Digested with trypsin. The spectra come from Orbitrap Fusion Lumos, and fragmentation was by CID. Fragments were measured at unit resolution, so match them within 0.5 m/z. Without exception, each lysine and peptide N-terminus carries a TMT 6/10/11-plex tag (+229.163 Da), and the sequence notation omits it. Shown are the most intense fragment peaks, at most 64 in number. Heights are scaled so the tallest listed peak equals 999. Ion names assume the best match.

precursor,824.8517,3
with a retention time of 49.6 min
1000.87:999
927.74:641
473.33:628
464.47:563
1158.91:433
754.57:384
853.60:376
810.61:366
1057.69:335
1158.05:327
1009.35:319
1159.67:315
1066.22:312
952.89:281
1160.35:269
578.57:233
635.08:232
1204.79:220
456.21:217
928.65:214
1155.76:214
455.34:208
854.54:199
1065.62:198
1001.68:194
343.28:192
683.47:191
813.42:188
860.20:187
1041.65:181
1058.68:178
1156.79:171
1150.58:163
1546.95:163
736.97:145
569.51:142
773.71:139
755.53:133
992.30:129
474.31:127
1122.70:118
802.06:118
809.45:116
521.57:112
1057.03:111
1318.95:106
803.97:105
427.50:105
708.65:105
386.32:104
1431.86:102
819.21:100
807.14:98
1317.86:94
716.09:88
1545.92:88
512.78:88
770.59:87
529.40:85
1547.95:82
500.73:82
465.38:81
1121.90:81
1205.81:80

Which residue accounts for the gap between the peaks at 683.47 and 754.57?
Delta = 71.10; match: alanine (A) (residue mass 71.04).

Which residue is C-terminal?
K, that is, lysine.

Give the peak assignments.
ion	m/z
b1	343.28
b6^2+	427.50
y2-H2O	455.34
y4^2+	464.47
y2	473.33
y2 isotope	474.31
y5^2+	521.57
b8^2+	529.40
b3	569.51
y6^2+	578.57
y7^2+	635.08
b4	683.47
y8^2+	708.65
y9^2+	736.97
b5	754.57
b5 isotope	755.53
b12^2+	773.71
y10^2+	810.61
prec-H2O^3+	819.21
b6	853.60
b6 isotope	854.54
y11^2+	860.20
y4	927.74
y4 isotope	928.65
y13^2+	952.89
b14^2+	1000.87
y14^2+	1009.35
y5	1041.65
b8	1057.69
b8 isotope	1058.68
y15^2+	1065.62
y6	1155.76
y6 isotope	1156.79
b9	1204.79
b9 isotope	1205.81
b10	1317.86
b11	1431.86
b12	1545.92

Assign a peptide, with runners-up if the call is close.
#1 IILNAVFGFINNPKPK 99%